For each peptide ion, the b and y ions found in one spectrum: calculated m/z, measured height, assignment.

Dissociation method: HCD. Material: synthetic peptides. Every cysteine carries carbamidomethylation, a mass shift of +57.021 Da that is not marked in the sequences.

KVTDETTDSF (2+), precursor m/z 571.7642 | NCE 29
166.0863, int 100 "y(1)"
890.4102, int 76 "b(8)"
253.1183, int 65 "y(2)"
977.4422, int 58 "b(9)"
775.3832, int 21 "b(7)"
674.3356, int 17 "b(6)"
573.2878, int 14 "b(5)"
444.2453, int 13 "b(4)"
329.2183, int 10 "b(3)"
489.2247, int 10 "b(9)++"
228.1707, int 7 "b(2)"
368.1452, int 4 "y(3)"
570.2406, int 3 "y(5)"
915.3578, int 3 "y(8)"
337.6714, int 2 "b(6)++"
445.7087, int 2 "b(8)++"

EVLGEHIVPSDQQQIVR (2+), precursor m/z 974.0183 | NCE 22
974.5306, int 100 "b(9)"
1070.5588, int 5 "y(9)"
877.4778, int 4 "b(8)"
973.5061, int 3 "y(8)"
778.4094, int 2 "b(7)"
1169.6273, int 2 "y(10)"

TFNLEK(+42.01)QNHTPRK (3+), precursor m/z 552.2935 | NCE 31
703.8786, int 100 "y(11)++"
646.8571, int 34 "y(10)++"
590.3151, int 25 "y(9)++"
249.1234, int 16 "b(2)"
400.2667, int 13 "y(3)"
525.7938, int 13 "y(8)++"
777.4128, int 11 "y(12)++"
501.3144, int 9 "y(4)"
638.3733, int 7 "y(5)"
752.4162, int 6 "y(6)"
1179.6229, int 6 "y(9)"
363.1663, int 5 "b(3)"
880.4748, int 5 "y(7)"
147.1128, int 4 "y(1)"
1050.5803, int 4 "y(8)"
440.7410, int 1 "y(7)++"

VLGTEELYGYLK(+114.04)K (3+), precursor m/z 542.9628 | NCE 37
722.4196, int 100 "y(5)"
389.2507, int 78 "y(2)"
885.4828, int 60 "y(6)"
502.3347, int 43 "y(3)"
665.3981, int 35 "y(4)"
213.1598, int 20 "b(2)"
998.5670, int 16 "y(7)"
629.3141, int 13 "b(6)"
1127.6095, int 10 "y(8)"
147.1128, int 9 "y(1)"
742.3981, int 5 "b(7)"
500.2715, int 4 "b(5)"
270.1812, int 3 "b(3)"
1256.6521, int 3 "y(9)"
333.2027, int 2 "y(4)++"
443.2451, int 2 "y(6)++"
1238.6304, int 2 "b(11)"
679.3535, int 1 "y(10)++"

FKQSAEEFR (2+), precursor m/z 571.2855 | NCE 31
866.4003, int 100 "y(7)"
738.3417, int 57 "y(6)"
276.1707, int 26 "b(2)"
497.7513, int 22 "y(8)++"
404.2292, int 16 "b(3)"
322.1874, int 15 "y(2)"
651.3097, int 13 "y(5)"
580.2725, int 7 "y(4)"
451.2299, int 6 "y(3)"
175.1190, int 4 "y(1)"
491.2613, int 2 "b(4)"
994.4952, int 2 "y(8)"
820.3835, int 1 "b(7)"

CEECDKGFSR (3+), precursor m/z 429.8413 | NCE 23
499.7216, int 100 "y(8)++"
564.2429, int 40 "y(9)++"
466.2408, int 35 "y(4)"
435.2003, int 34 "y(7)++"
290.0805, int 16 "b(2)"
297.6715, int 11 "y(5)++"
355.1850, int 9 "y(6)++"
262.1510, int 7 "y(2)"
419.1231, int 7 "b(3)"
409.2194, int 6 "y(3)"
694.1807, int 5 "b(5)"
411.6415, int 3 "b(6)++"
175.1190, int 2 "y(1)"
233.6241, int 2 "y(4)++"
440.1522, int 2 "b(7)++"
579.1537, int 2 "b(4)"
594.3358, int 2 "y(5)"
709.3628, int 1 "y(6)"

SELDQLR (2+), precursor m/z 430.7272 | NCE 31
644.3726, int 100 "y(5)"
531.2885, int 47 "y(4)"
217.0819, int 43 "b(2)"
416.2616, int 25 "y(3)"
175.1190, int 17 "y(1)"
288.2030, int 8 "y(2)"
773.4152, int 6 "y(6)"